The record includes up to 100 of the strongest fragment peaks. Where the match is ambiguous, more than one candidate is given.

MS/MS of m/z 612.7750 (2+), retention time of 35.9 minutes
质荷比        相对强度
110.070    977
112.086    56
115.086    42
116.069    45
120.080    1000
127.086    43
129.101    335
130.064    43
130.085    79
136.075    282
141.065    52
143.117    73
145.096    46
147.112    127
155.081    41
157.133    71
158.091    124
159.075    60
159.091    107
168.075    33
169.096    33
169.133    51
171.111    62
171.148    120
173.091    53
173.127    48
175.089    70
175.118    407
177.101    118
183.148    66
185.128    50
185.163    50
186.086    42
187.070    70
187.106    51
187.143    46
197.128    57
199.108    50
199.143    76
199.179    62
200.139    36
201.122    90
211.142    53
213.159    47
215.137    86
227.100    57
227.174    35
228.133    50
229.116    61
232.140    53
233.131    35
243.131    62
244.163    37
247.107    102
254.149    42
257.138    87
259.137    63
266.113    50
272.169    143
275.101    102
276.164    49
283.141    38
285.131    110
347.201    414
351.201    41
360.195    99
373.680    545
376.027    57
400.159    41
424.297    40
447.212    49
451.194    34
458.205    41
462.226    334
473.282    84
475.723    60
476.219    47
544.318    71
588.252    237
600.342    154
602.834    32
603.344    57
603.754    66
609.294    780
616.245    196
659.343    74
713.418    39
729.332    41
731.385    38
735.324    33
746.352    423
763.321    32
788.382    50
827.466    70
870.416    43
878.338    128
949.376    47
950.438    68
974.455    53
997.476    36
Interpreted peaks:
175.118,y_1
276.164,y_2
347.201,y_3
462.226,y_4
609.294,y_5
746.352,y_6
373.680,y_6^2
447.212,y_7^2
950.438,y_8
475.723,y_8^2
275.101,b_2
616.245,b_5
878.338,b_7
949.376,b_8
158.091,y_1-NH3
259.137,y_2-NH3
729.332,y_6-NH3
247.107,a_2
588.252,a_5
145.096,int(AT-CO)
155.081,int(AT-H2O)
159.075,int(DA-CO)
173.091,int(AT)
187.070,int(DA)
257.138,int(FH-CO)
285.131,int(FH)
400.159,int(HFD)
110.070,H immonium
112.086,R-NH3 immonium
120.080,F immonium
136.075,Y immonium
Proposed peptide: [Gln->pyro-Glu]-QYGFHFDATR
Certainty: confident
Not ruled out: none
Elemental formula: C57H73N15O16
Monoisotopic mass: 1223.5360 Da
Precursor error: -0.4 ppm
Intensity explained: 62%
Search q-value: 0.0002
Order taken from the database: Q1-Y2

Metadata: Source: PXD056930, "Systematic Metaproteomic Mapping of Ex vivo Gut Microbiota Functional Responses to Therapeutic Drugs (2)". Ex vivo fecal microbiota cultured with drugs; proteins trypsin-digested; label-free nanoLC-MS/MS on C18 tip column, 1 h gradient, Orbitrap Exploris 480, DDA top-15 HCD. Recorded for this sample: organism: human gut metagenome; material: feces (ex vivo cultured gut microbiota). Enzymatic digestion was performed using trypsin. Fragmentation by HCD; spectra measured on Orbitrap Exploris 480.